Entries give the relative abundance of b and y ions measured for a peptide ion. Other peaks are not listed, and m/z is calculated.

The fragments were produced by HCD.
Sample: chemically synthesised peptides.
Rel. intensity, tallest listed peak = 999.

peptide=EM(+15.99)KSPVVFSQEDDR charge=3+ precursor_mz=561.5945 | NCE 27
    175.12 -> 80 "y1+"
    277.09 -> 30 "b2+"
    290.15 -> 200 "y2+"
    295.14 -> 40 "b5++"
    331.64 -> 60 "y5++"
    344.67 -> 100 "b6++"
    375.16 -> 130 "y6++"
    394.20 -> 110 "b7++"
    405.18 -> 170 "b3+"
    448.69 -> 250 "y7++"
    467.74 -> 70 "b8++"
    492.21 -> 50 "b4+"
    498.23 -> 40 "y8++"
    511.25 -> 30 "b9++"
    534.22 -> 420 "y4+"
    662.27 -> 440 "y5+"
    688.33 -> 220 "b6+"
    703.85 -> 30 "y12++"
    749.31 -> 999 "y6+"
    787.40 -> 170 "b7+"
    896.37 -> 719 "y7+"
    934.47 -> 40 "b8+"
    995.44 -> 150 "y8+"

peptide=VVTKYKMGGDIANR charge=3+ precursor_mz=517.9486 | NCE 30
    175.12 -> 40 "y1+"
    199.14 -> 240 "b2+"
    289.16 -> 20 "y2+"
    300.19 -> 30 "b3+"
    360.20 -> 130 "y3+"
    425.75 -> 20 "b7++"
    473.28 -> 120 "y4+"
    481.25 -> 80 "y9++"
    540.28 -> 40 "b10++"
    562.78 -> 270 "y10++"
    588.31 -> 40 "y5+"
    591.35 -> 20 "b5+"
    626.83 -> 220 "y11++"
    645.33 -> 60 "y6+"
    677.35 -> 999 "y12++"
    702.35 -> 250 "y7+"
    726.89 -> 160 "y13++"
    833.39 -> 200 "y8+"
    961.49 -> 70 "y9+"
    1124.55 -> 70 "y10+"

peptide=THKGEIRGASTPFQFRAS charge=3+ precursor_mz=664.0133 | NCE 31
    106.05 -> 150 "y1+"
    239.11 -> 719 "b2+"
    367.21 -> 60 "b3+"
    411.73 -> 20 "b7++"
    426.72 -> 60 "y7++"
    475.76 -> 10 "b9++"
    480.26 -> 10 "y4+"
    519.28 -> 20 "b10++"
    553.27 -> 30 "b5+"
    569.80 -> 40 "b11++"
    608.32 -> 40 "y5+"
    662.84 -> 10 "y12++"
    691.86 -> 10 "b13++"
    719.38 -> 180 "y13++"
    755.38 -> 30 "y6+"
    755.89 -> 20 "b14++"
    783.90 -> 40 "y14++"
    812.42 -> 689 "y15++"
    852.44 -> 90 "y7+"
    876.46 -> 999 "y16++"
    944.99 -> 20 "y17++"
    1168.57 -> 20 "y11+"

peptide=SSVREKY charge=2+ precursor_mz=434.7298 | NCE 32
    175.07 -> 425 "b2+"
    182.08 -> 949 "y1+"
    310.18 -> 150 "y2+"
    344.19 -> 50 "b6++"
    347.70 -> 100 "y5++"
    391.21 -> 325 "y6++"
    430.24 -> 275 "b4+"
    439.22 -> 50 "y3+"
    559.28 -> 325 "b5+"
    595.32 -> 425 "y4+"
    687.38 -> 999 "b6+"
    694.39 -> 799 "y5+"
    781.42 -> 475 "y6+"